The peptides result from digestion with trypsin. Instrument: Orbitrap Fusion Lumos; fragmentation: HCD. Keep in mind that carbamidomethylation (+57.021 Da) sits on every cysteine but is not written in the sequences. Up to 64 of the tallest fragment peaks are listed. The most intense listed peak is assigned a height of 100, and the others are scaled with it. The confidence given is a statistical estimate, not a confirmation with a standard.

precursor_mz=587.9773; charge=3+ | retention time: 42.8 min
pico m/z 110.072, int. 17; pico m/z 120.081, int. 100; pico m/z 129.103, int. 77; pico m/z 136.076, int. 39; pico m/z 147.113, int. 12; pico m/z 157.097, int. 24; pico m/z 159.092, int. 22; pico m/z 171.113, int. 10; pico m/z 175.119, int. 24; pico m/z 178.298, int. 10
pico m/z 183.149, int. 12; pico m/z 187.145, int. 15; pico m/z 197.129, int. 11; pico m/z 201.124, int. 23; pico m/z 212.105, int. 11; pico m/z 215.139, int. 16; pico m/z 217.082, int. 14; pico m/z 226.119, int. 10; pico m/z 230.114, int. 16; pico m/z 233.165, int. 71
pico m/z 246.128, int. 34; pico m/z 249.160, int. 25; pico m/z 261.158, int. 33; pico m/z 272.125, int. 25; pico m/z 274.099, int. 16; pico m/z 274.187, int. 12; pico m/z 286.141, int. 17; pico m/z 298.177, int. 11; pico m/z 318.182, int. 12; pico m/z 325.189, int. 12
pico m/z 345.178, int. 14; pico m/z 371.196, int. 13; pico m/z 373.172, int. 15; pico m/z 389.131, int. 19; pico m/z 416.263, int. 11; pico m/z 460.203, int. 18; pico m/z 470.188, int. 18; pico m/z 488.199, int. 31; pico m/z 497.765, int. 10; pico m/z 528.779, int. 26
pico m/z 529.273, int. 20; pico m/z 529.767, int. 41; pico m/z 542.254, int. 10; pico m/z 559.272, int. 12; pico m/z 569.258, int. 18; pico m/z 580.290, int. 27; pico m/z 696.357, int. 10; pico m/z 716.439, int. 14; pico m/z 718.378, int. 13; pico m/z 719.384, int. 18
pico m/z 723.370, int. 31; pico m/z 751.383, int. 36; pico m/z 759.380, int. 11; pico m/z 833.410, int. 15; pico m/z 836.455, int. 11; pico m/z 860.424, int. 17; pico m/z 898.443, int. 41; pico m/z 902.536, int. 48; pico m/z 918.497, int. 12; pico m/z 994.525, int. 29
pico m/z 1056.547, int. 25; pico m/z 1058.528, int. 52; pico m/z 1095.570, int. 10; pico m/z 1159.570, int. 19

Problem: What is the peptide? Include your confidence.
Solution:
1. FLGATITPQHLM[Oxidation]FNR, probability 99%

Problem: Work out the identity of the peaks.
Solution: imm F 120.081, a2+ 233.165, y8+ 1058.528, y8++ 529.767, y13++ 751.383, b2+ 261.158, y8-CH4SO+ 994.525, y9++ 580.290, y1+ 175.119, y9+ 1159.570, y13-CH4SO++ 719.384, imm H 110.072, GAT internal 230.114, y6+ 833.410, b3+ 318.182, GAT-H2O internal 212.105, y8-CH4SO++ 497.765, y9-CH4SO+ 1095.570, y5+ 696.357

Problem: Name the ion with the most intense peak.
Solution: The peak at m/z 120.081 belongs to imm F, i.e. the immonium ion of phenylalanine.

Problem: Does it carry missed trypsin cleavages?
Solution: No missed cleavages.